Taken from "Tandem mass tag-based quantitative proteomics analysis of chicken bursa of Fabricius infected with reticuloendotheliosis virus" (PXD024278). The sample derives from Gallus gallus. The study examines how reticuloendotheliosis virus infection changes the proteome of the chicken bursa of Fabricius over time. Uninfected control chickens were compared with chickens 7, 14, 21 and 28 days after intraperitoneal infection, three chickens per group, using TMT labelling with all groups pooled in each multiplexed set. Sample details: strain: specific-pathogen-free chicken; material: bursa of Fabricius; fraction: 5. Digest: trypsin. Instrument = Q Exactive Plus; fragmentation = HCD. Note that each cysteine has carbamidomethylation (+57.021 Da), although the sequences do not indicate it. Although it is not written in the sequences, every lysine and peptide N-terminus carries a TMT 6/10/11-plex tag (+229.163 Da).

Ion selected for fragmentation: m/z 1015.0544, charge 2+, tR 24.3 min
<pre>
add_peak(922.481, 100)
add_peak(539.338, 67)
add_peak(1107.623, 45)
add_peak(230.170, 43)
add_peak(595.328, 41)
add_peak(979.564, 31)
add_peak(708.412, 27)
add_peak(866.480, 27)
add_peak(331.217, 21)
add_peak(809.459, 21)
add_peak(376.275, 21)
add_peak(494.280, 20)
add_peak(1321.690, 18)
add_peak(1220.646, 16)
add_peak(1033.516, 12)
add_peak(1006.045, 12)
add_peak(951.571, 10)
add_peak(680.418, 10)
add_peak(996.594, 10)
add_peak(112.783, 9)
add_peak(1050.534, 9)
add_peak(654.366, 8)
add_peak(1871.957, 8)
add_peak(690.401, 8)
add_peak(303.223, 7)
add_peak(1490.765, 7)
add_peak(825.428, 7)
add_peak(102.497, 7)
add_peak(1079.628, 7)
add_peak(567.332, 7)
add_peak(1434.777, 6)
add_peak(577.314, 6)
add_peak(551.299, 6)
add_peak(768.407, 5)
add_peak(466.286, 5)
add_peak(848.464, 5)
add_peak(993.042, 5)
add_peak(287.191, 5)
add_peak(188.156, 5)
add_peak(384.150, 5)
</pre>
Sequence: TYTITGLQPGNDYK - 0.99
Modified residues: only the fixed ones; Error: +0.4 ppm; Backbone bonds with an ion: 13 of 13; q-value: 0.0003; Source protein: Fibronectin (FN1, P11722); Protein positions: 1963-1976; Protein's organism: Gallus gallus; Precursor neutral mass: 2028.094 Da; Order not fixed by the main ion series: none
Labelled peaks:
922.481,y6
539.338,y2
1107.623,b8
230.170,intact tag
595.328,b3
979.564,b7
708.412,b4
866.480,b6
331.217,b1
809.459,b5
376.275,y1
494.280,b2
1321.690,y10
1220.646,y9
1033.516,y7-NH3
1006.045,prec-H2O++
951.571,a7
680.418,a4
1050.534,y7
654.366,y3
690.401,b4-H2O
303.223,a1
1490.765,b12
825.428,y5
1079.628,a8
567.332,a3
1434.777,y11
577.314,b3-H2O
768.407,y4
466.286,a2
848.464,b6-H2O
384.150,int(PGND)